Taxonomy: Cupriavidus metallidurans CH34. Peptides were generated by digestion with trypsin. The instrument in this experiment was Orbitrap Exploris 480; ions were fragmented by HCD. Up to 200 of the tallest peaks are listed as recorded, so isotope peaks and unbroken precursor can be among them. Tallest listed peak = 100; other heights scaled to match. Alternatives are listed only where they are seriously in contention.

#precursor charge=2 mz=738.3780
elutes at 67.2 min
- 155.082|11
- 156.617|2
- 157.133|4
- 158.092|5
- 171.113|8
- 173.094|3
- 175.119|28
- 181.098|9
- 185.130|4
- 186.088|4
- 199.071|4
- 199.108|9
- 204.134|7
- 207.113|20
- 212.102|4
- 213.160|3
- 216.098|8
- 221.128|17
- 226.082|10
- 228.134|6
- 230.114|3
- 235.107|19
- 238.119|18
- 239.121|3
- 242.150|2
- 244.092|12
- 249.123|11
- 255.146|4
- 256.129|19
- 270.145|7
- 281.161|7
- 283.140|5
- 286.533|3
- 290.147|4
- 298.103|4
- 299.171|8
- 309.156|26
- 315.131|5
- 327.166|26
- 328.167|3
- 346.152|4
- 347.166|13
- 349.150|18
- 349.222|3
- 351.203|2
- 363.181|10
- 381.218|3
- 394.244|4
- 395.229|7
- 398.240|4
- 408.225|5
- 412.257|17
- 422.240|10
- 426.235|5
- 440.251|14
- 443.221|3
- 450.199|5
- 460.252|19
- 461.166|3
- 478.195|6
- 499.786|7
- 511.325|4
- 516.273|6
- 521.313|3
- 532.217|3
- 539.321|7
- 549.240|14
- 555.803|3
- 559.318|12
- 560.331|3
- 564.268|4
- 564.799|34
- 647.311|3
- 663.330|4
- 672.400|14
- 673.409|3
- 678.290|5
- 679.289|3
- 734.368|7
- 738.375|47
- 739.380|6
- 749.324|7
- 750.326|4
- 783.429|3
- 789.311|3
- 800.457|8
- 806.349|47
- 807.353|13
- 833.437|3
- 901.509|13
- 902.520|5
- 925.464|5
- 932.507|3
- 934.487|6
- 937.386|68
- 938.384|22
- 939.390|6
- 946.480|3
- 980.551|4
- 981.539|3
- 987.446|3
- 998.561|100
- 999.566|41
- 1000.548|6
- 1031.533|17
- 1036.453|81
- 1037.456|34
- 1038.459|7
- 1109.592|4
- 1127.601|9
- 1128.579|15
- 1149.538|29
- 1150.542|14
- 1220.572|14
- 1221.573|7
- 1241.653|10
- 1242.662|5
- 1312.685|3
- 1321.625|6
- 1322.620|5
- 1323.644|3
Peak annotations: 158.092 y1-NH3, 175.119 y1, 207.113 a2, 235.107 b2, 290.147 y2, 315.131 int ANE, 347.166 y3, 349.150 b3, 443.221 y4-NH3, 450.199 a4, 460.252 y4, 461.166 b4-NH3, 478.195 b4, 499.786 y9 2+, 559.318 y5, 672.400 y6, 673.409 y6 M+1, 738.375 prec 2+, 783.429 y7-NH3, 800.457 y7, 901.509 y8, 902.520 y8 M+1, 980.551 y9-H2O, 981.539 y9-NH3, 998.561 y9, 999.566 y9 M+1, 1109.592 y10-H2O, 1127.601 y10, 1241.653 y11, 1242.662 y11 M+1, 1312.685 y12
Rank 1: YANEPTQLVIGDR - almost certain, 99%
Mods: none
Monoisotopic mass: 1474.7416 Da
Precursor error: -0.1 ppm
Matched intensity: 33%
Observed mass: 1474.741 Da
Further peaks fit a co-eluting peptide: GPTAIVMGAEGEGMR, 2+, precursor 738.35. Ions: 155.082 b2, 256.129 b3, 327.166 b4, 363.181 y3, 440.251 b5, 539.321 b6, 678.290 y6, 749.324 y7, 806.349 y8, 937.386 y9, 1036.453 y10, 1149.538 y11, 1220.572 y12, 1321.625 y13